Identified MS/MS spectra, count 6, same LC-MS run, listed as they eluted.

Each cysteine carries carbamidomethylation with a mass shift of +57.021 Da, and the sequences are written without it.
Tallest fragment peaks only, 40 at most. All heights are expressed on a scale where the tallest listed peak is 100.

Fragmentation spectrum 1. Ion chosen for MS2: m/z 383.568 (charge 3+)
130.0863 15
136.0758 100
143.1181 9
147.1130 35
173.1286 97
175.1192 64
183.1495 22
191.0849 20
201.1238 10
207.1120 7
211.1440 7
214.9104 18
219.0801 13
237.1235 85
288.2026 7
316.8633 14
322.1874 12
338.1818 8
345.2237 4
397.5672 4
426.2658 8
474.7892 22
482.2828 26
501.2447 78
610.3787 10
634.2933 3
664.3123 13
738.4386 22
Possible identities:
* TVPIQKHLGR [confident, 98%]
Fragment annotation:
130.0863 15 none
136.0758 100 none
143.1181 9 none
147.1130 35 none
173.1286 97 a2
175.1192 64 y1
183.1495 22 none
191.0849 20 none
201.1238 10 b2
207.1120 7 none
211.1440 7 none
214.9104 18 none
219.0801 13 none
237.1235 85 none
288.2026 7 none
316.8633 14 y8^3+
322.1874 12 none
338.1818 8 none
345.2237 4 y3
397.5672 4 none
426.2658 8 y7^2+
474.7892 22 y8^2+
482.2828 26 y4
501.2447 78 none
610.3787 10 y5
634.2933 3 none
664.3123 13 none
738.4386 22 y6

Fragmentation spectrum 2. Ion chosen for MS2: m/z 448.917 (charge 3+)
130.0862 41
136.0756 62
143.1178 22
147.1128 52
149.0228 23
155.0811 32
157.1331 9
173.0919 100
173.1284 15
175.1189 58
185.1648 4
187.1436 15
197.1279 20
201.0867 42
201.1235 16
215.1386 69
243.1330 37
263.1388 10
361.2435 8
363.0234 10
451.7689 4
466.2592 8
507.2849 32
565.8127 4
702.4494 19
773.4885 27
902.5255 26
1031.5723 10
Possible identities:
* AEIEEAGGKVTLK [confident, 99%]
Fragment annotation:
130.0862 41 y1-17
136.0756 62 none
143.1178 22 none
147.1128 52 y1
149.0228 23 none
155.0811 32 none
157.1331 9 none
173.0919 100 a2
173.1284 15 int(VT-28)
175.1189 58 none
185.1648 4 none
187.1436 15 int(TL-28)
197.1279 20 int(TL-18)
201.0867 42 b2
201.1235 16 int(VT)
215.1386 69 int(TL)
243.1330 37 int(EI)
263.1388 10 none
361.2435 8 y3
363.0234 10 none
451.7689 4 y9^2+
466.2592 8 none
507.2849 32 y10-18^2+
565.8127 4 none
702.4494 19 y7
773.4885 27 y8
902.5255 26 y9
1031.5723 10 y10

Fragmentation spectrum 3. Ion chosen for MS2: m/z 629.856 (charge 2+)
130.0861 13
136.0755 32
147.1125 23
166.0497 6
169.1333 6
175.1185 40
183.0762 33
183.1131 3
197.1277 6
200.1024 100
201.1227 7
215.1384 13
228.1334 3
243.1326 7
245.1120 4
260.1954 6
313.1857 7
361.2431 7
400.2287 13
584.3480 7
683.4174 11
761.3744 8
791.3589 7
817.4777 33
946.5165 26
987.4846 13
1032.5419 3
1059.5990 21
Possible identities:
* AQLEGAGATVTLK [confident, 99%]
Fragment annotation:
130.0861 13 y1-17
136.0755 32 none
147.1125 23 y1
166.0497 6 none
169.1333 6 none
175.1185 40 none
183.0762 33 b2-17
183.1131 3 int(TV-18)
197.1277 6 int(TL-18)
200.1024 100 b2
201.1227 7 int(TV)
215.1384 13 int(TL)
228.1334 3 none
243.1326 7 int(LE)
245.1120 4 none
260.1954 6 y2
313.1857 7 b3
361.2431 7 y3
400.2287 13 none
584.3480 7 none
683.4174 11 none
761.3744 8 none
791.3589 7 none
817.4777 33 y9
946.5165 26 y10
987.4846 13 none
1032.5419 3 none
1059.5990 21 y11

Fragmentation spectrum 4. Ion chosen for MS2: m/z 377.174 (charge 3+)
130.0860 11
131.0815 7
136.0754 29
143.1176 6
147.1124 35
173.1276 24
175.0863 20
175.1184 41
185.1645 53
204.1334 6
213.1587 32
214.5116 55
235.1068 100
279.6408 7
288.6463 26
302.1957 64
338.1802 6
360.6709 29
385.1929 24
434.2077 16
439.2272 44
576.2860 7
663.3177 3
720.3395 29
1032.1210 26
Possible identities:
* DFFGSHTYR [confident, 99%]
Fragment annotation:
130.0860 11 none
131.0815 7 none
136.0754 29 Imm-Y
143.1176 6 none
147.1124 35 none
173.1276 24 none
175.0863 20 none
175.1184 41 y1
185.1645 53 none
204.1334 6 none
213.1587 32 none
214.5116 55 none
235.1068 100 a2
279.6408 7 y4-18^2+
288.6463 26 y4^2+
302.1957 64 none
338.1802 6 y2
360.6709 29 y6^2+
385.1929 24 none
434.2077 16 y7^2+
439.2272 44 y3
576.2860 7 y4
663.3177 3 y5
720.3395 29 y6
1032.1210 26 none

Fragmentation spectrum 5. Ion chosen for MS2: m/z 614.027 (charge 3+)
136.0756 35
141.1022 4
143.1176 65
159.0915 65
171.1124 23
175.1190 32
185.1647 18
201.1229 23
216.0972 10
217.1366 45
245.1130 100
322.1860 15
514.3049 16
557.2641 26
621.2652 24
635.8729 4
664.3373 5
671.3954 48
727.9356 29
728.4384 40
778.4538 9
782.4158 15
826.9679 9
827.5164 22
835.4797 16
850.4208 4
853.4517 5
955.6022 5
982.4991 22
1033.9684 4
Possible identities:
* GLNTLADTVKVTLGPKGR [confident, 99%]
Fragment annotation:
136.0756 35 none
141.1022 4 none
143.1176 65 a2
159.0915 65 none
171.1124 23 b2
175.1190 32 y1
185.1647 18 none
201.1229 23 int(TV)
216.0972 10 int(NT)
217.1366 45 none
245.1130 100 none
322.1860 15 none
514.3049 16 y5
557.2641 26 none
621.2652 24 none
635.8729 4 y12^2+
664.3373 5 none
671.3954 48 y13^2+
727.9356 29 y14^2+
728.4384 40 y7
778.4538 9 y15^2+
782.4158 15 none
826.9679 9 y16-17^2+
827.5164 22 y8
835.4797 16 y16^2+
850.4208 4 none
853.4517 5 none
955.6022 5 y9
982.4991 22 none
1033.9684 4 none

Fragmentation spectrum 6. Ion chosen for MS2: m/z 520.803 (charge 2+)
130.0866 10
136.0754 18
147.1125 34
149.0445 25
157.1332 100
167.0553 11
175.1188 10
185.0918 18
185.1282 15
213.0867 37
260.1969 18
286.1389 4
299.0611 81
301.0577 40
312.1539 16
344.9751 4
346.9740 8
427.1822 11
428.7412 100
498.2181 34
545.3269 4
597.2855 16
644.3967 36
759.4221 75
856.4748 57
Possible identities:
* ALPDVDAVLK [confident, 99%]
Fragment annotation:
130.0866 10 y1-17
136.0754 18 none
147.1125 34 y1
149.0445 25 none
157.1332 100 a2
167.0553 11 none
175.1188 10 none
185.0918 18 int(PD-28)
185.1282 15 b2
213.0867 37 int(PD)
260.1969 18 y2
286.1389 4 int(VDA)
299.0611 81 none
301.0577 40 none
312.1539 16 int(PDV)
344.9751 4 none
346.9740 8 none
427.1822 11 int(PDVD)
428.7412 100 y8^2+
498.2181 34 int(PDVDA)
545.3269 4 y5
597.2855 16 int(PDVDAV)
644.3967 36 y6
759.4221 75 y7
856.4748 57 y8

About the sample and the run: The proteins were cleaved with trypsin. Spectra from Q Exactive.